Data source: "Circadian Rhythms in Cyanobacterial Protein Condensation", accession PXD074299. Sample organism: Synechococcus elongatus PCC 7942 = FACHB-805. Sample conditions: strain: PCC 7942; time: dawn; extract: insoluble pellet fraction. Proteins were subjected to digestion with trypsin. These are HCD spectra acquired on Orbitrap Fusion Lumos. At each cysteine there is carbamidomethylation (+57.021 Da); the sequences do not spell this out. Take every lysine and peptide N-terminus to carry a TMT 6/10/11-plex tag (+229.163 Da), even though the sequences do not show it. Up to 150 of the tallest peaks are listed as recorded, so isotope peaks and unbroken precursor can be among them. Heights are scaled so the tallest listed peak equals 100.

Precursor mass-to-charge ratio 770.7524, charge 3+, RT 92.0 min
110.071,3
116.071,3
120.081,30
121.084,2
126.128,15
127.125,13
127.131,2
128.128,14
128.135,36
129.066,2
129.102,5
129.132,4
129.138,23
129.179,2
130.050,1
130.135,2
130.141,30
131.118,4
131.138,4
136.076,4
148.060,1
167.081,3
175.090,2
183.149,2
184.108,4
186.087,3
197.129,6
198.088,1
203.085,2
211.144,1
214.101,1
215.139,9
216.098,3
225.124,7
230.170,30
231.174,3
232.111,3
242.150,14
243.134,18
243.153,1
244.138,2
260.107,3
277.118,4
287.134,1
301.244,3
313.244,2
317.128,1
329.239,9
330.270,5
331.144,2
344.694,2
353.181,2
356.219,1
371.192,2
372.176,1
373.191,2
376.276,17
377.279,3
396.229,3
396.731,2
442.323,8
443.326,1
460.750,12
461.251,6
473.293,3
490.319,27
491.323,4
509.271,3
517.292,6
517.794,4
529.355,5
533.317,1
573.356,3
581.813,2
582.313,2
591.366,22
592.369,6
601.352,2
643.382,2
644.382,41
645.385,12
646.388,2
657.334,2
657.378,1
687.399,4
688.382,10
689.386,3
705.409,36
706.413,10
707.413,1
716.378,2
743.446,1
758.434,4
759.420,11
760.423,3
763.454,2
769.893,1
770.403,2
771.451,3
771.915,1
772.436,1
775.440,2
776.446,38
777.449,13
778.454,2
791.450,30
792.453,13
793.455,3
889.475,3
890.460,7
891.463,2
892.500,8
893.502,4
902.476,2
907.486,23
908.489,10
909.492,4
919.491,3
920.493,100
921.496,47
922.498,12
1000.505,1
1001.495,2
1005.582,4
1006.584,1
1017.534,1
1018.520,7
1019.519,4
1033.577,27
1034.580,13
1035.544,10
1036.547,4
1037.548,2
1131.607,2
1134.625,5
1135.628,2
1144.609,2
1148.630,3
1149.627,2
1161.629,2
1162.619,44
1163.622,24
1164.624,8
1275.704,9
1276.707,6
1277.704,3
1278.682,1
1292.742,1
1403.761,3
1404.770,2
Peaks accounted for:
- 376.276: y1
- 490.319: y2
- 591.366: y3
- 705.409: y4
- 776.446: y5
- 907.486: y6
- 1035.544: y7
- 1148.630: y8
- 329.239: b1
- 442.323: b2
- 529.355: b3
- 644.382: b4
- 791.450: b5
- 920.493: b6
- 1033.577: b7
- 1162.619: b8
- 1275.704: b9
- 1403.761: b10
- 473.293: y2-NH3
- 573.356: y3-H2O
- 687.399: y4-H2O
- 688.382: y4-NH3
- 344.694: y4-NH3++
- 758.434: y5-H2O
- 759.420: y5-NH3
- 889.475: y6-H2O
- 890.460: y6-NH3
- 1017.534: y7-H2O
- 1018.520: y7-NH3
- 509.271: y7-H2O++
- 1131.607: y8-NH3
- 902.476: b6-H2O
- 1144.609: b8-H2O
- 301.244: a1
- 763.454: a5
- 892.500: a6
- 1005.582: a7
- 1134.625: a8
- 175.090: internal MA-CO
- 186.087: internal AN
- 198.088: internal NT-H2O
- 203.085: internal MA
- 215.139: internal EL-CO
- 216.098: internal NT
- 225.124: internal EL-H2O
- 232.111: internal QM-CO
- 242.150: internal LQ
- 243.134: internal EL
- 260.107: internal QM
- 277.118: internal FE
- 287.134: internal ANT
- 317.128: internal MAN
- 331.144: internal QMA
- 353.181: internal ELQ-H2O
- 356.219: internal LEL
- 371.192: internal ELQ
- 372.176: internal ELE
- 373.191: internal LQM
- 120.081: imm(F)
- 230.170: intact tag
- 126.128: reporter
- 127.125: reporter
- 127.131: reporter
- 128.128: reporter
- 128.135: reporter
- 129.132: reporter
- 129.138: reporter
- 130.135: reporter
- 130.141: reporter
- 131.138: reporter
- 121.084: imm(F) isotope
- 231.174: intact tag isotope
- 243.153: internal LQ isotope
- 244.138: internal EL isotope
- 377.279: y1 isotope
- 443.326: b2 isotope
- 491.323: y2 isotope
- 592.369: y3 isotope
- 645.385: b4 isotope
- 646.388: b4 2nd isotope
- 689.386: y4-NH3 isotope
- 706.413: y4 isotope
- 707.413: y4 2nd isotope
- 760.423: y5-NH3 isotope
- 777.449: y5 isotope
- 778.454: y5 2nd isotope
- 792.453: b5 isotope
- 793.455: b5 2nd isotope
- 891.463: y6-NH3 isotope
- 893.502: a6 isotope
- 908.489: y6 isotope
- 909.492: y6 2nd isotope
- 921.496: b6 isotope
- 922.498: b6 2nd isotope
- 1006.584: a7 isotope
- 1019.519: y7-NH3 isotope
- 1034.580: b7 isotope
- 1036.547: y7 isotope
- 1037.548: y7 2nd isotope
- 1135.628: a8 isotope
- 1149.627: y8 isotope
- 1163.622: b8 isotope
- 1164.624: b8 2nd isotope
- 1276.707: b9 isotope
- 1277.704: b9 2nd isotope
- 1404.770: b10 isotope
Possible identities: {"VLSDFELELQMANTNK": "99%"}
Modified residues: only the fixed ones
Formula: C96[13C]8H170N22[15N]2O32S
Theoretical neutral mass: 2309.2343 Da
Matched intensity: 90%
Backbone bonds with an ion: 15 of 15
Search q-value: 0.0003
Species: Synechococcus elongatus
Measured neutral mass: 2309.235 Da